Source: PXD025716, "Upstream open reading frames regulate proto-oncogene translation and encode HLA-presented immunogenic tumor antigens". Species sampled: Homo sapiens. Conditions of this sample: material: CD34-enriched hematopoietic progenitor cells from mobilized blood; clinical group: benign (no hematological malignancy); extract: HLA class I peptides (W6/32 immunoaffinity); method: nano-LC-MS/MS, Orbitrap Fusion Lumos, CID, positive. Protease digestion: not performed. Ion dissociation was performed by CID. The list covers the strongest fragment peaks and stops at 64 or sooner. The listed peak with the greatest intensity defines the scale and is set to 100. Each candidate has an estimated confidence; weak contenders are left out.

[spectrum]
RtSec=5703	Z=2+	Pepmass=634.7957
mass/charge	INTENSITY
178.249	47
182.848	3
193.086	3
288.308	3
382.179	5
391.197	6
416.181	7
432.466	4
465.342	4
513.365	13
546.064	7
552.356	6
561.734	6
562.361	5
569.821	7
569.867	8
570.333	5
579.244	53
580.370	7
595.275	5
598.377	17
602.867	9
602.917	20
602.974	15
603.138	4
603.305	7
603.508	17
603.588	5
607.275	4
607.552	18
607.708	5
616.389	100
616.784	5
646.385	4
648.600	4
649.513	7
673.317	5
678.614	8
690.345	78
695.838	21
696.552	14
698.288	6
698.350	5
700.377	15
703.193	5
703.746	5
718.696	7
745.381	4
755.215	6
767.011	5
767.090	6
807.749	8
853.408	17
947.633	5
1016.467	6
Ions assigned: 391.197: b3, 416.181: y3, 579.244: y4, 673.317: b6-NH3, 690.345: b6, 853.408: b7, 1016.467: b8
Sequence: NYIEGLYYSF (fairly high, 90%)
Modifications: none
Elemental formula: C62H81N11O18
Calculated monoisotopic mass: 1267.5761 Da
Mass error: +0.6 ppm
Explained intensity: 26%
Bonds covered: 4 of 9
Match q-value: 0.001
Protein match: Potassium channel subfamily K member 5 (KCNK5, O95279)
Position in protein: 189-198
Taxon: Homo sapiens
Residues the ladder does not order: N1-I3, E4-L6, S9-F10